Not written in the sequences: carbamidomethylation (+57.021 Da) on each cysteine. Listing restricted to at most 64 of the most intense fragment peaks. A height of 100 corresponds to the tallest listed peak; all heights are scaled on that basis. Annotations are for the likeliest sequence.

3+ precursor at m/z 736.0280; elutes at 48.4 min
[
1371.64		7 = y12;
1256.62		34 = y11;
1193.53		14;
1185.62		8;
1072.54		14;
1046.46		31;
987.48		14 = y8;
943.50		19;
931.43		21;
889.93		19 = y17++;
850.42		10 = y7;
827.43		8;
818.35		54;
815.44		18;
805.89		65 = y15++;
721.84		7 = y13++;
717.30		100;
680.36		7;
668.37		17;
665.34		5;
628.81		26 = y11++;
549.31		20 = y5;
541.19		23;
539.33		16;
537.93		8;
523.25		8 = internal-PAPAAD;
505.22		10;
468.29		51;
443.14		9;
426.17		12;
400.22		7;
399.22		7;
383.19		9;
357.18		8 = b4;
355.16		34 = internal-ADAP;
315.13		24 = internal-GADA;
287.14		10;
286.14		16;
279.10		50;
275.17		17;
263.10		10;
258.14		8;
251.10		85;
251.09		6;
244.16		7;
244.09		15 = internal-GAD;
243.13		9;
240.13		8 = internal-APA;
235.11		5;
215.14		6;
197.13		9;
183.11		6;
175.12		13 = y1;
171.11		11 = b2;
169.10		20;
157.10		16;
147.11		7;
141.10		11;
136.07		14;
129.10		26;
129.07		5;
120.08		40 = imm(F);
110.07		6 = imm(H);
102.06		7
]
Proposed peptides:
1. IGADAPAPAADPTAHWDGAVFR | very high, 99%
Mods: none
Formula: C99H144N28O30
Monoisotopic mass: 2205.0603 Da
Bond coverage: 11 of 21
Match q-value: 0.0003
Order not fixed by the main ion series: I1-G2, A3-D4, P6-A7, P8-A9, P12-A14, W16-D17, G18-F21
Further peaks fit a co-eluting peptide: DYFDLTPDDDQK (2+, m/z 736.32): 147.11 -> y1; 275.17 -> y2; 279.10 -> b2; 426.17 -> b3; 505.22 -> y4; 541.19 -> b4; 717.30 -> y6; 818.35 -> y7; 931.43 -> y8; 1046.46 -> y9; 1193.53 -> y10

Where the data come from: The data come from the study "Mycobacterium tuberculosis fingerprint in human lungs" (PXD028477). The study covers Homo sapiens and Mycobacterium tuberculosis H37Rv. Conditions of this sample: material: exhaled breath condensate; extract: total protein, trypsin digest. Digest: trypsin. Data were collected on Q Exactive HF-X.